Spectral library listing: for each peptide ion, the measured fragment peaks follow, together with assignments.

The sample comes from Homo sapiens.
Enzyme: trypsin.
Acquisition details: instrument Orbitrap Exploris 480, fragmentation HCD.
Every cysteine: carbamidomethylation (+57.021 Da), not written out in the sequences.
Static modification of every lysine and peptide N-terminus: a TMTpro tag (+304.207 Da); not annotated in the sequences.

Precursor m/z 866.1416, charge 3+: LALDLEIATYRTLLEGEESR
110.071;82
112.086;68 <R-NH3 immonium>
120.081;374
135.740;61
136.075;174 <Y immonium>
158.092;93 <y1-NH3+>
159.091;85
175.119;320 <y1+>
229.117;58
230.170;228
232.176;61
233.180;83
262.150;508 <y2+>
305.214;257 <whole tag>
323.224;344
388.288;100
390.303;115 <a1+>
391.193;160 <y3+>
418.297;315 <b1+>
451.319;314
489.334;135 <b2+>
564.402;73
577.256;304 <y5+>
602.417;80 <b3+>
706.297;62 <y6+>
717.445;382 <b4+>
737.462;73
763.381;69
819.369;75
819.425;63 <y14++>
819.928;250
830.527;93 <b5+>
848.493;60
851.799;100
860.471;140 <p-NH3+++>
931.978;67 <y16-NH3++>
932.467;70 <y8+>
940.488;232 <y16++>
940.991;866
946.564;75
959.571;269 <b6+>
998.504;87
1011.083;122
1033.512;131 <y9+>
1055.047;74
1090.563;258
1104.120;119
1147.101;62
1168.641;162
1184.633;122
1199.638;75
1210.137;130
1211.639;154
1218.644;210
1219.143;731
1220.648;1000
1233.635;64
1234.642;96
1336.645;61
1436.691;63 <y12-NH3+>
1437.703;92 <y12-NH3+ M+1>
1507.732;58 <y13-NH3+>
1508.742;112
1621.810;68
Confidence in the match: 99%